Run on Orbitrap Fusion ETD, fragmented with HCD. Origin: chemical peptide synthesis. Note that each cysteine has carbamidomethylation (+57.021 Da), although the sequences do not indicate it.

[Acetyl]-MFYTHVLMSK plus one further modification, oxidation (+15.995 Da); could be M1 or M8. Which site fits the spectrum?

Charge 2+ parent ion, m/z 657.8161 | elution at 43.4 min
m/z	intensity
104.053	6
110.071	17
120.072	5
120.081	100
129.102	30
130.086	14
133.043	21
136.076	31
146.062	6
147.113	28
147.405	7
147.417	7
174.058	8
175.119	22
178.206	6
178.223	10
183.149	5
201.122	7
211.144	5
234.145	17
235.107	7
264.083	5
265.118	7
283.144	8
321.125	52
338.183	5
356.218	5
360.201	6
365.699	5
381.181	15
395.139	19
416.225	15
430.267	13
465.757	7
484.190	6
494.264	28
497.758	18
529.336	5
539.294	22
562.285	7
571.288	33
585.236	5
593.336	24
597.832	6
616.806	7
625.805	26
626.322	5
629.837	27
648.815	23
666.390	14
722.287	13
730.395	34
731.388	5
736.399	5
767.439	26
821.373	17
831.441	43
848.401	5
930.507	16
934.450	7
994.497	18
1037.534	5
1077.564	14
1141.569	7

It sits on M8: [Acetyl]-MFYTHVLM[Oxidation]SK. M8, not M1, is consistent with b2 at 321.125, y6 at 730.395 and y7 at 831.441.

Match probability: 99%
Interpreted peaks:
Imm-F 120.081
b2 321.125
y7 831.441
y6 730.395
y9 2+ 571.288
Imm-Y 136.076
y1-H2O 129.102
y4 494.264
y1 147.113
y7-CH4SO 767.439
y5 593.336
prec-H2O 2+ 648.815
y9-CH4SO 2+ 539.294
y8 994.497
y8 2+ 497.758
y2 234.145
b6 821.373
Imm-H 110.071
y8-CH4SO 930.507
y7 2+ 416.225
y3 381.181
y1-NH3 130.086
y6-CH4SO 666.390
y9-CH4SO 1077.564
b5 722.287
y4-CH4SO 430.267
b1 174.058
y9 1141.569
b7 934.450
internal YT 265.118
y8-CH4SO 2+ 465.757
y9-H2O 2+ 562.285
internal VLM[Oxidation] 360.201
a1 146.062
Imm-M 104.053
b3 484.190
y6 2+ 365.699
y5-CH4SO 529.336
y6 isotope 731.388
b4 585.236
internal THV 338.183